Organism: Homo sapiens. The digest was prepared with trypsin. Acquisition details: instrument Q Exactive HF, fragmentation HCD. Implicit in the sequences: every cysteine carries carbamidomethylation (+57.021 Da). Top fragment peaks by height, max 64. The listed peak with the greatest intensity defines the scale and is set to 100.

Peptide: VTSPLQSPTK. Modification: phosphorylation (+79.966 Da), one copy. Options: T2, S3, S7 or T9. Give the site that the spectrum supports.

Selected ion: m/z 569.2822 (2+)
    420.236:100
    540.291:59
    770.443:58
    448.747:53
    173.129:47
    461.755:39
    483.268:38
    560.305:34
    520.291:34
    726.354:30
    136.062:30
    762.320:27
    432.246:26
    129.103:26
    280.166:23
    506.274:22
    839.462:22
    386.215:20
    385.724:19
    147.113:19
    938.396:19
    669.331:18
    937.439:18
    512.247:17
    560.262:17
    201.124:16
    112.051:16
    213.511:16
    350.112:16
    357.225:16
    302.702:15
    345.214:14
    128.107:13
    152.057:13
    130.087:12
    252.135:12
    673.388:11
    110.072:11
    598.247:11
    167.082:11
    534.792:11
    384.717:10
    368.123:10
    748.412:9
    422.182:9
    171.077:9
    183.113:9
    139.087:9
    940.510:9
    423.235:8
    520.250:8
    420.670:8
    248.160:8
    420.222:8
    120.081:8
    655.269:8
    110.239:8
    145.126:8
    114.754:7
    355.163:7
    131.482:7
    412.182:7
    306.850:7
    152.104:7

The modification is placed on S3, which gives VTS(+79.97)PLQSPTK. Agreement with b(2)+ at 201.124 and y(8)+ at 937.439 is found for S3 but not for T2. Judged by y(4)+ at 432.246, y(5)+ at 560.305 and y(7)+ at 770.443, the fit is to S3 and not to S7. Take y(4)+ at 432.246, y(5)+ at 560.305 and y(7)+ at 770.443: this evidence fits S3 and not T9.

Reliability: 0.99
Peak labels:
129.103 y(1)-H2O+
130.087 y(1)-NH3+
147.113 y(1)+
173.129 a(2)+
183.113 b(2)-H2O+
201.124 b(2)+
248.160 y(2)+
345.214 y(3)+
350.112 b(3)-H2O+
368.123 b(3)+
385.724 y(7)++
420.236 y(8)-H3PO4++
432.246 y(4)+
520.291 prec-H3PO4++
560.305 y(5)+
673.388 y(6)+
770.443 y(7)+
839.462 y(8)-H3PO4+
937.439 y(8)+
940.510 y(9)-H3PO4+